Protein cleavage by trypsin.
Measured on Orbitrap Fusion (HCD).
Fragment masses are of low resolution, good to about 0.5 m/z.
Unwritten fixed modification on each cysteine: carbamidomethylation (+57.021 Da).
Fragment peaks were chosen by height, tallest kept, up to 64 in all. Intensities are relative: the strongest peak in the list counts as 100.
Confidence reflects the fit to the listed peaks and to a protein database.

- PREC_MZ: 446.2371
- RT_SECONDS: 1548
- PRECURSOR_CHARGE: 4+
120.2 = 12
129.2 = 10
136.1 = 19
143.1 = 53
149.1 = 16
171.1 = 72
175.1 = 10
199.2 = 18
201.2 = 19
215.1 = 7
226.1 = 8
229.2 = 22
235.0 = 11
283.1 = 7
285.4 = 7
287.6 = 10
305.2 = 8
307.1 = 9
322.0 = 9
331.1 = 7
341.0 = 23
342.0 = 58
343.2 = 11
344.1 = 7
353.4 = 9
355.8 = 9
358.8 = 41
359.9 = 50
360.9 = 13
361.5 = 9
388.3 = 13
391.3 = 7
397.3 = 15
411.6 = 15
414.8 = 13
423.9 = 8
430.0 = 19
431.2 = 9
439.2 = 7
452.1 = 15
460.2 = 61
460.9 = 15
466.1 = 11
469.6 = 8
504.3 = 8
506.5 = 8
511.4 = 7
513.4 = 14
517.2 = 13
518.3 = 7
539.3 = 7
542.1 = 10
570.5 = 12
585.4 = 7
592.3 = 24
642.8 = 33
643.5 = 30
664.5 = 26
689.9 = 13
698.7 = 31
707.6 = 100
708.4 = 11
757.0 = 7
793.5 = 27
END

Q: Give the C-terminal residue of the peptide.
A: R (arginine).

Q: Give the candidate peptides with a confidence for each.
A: VVAVETTYPHEPQRR (prob. 99%)

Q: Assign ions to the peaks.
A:
- imm. Y, 136.1
- a2, 171.1
- y1, 175.1
- b2, 199.2
- y2, 331.1
- b7-H2O²⁺, 342.0
- y7²⁺, 460.2
- y4-NH3, 539.3
- y8²⁺, 542.1
- y9²⁺, 592.3
- y10²⁺, 642.8
- y11²⁺, 707.6
- y12²⁺, 757.0

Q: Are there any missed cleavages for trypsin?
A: 1 skipped, after R14.

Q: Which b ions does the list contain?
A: b2.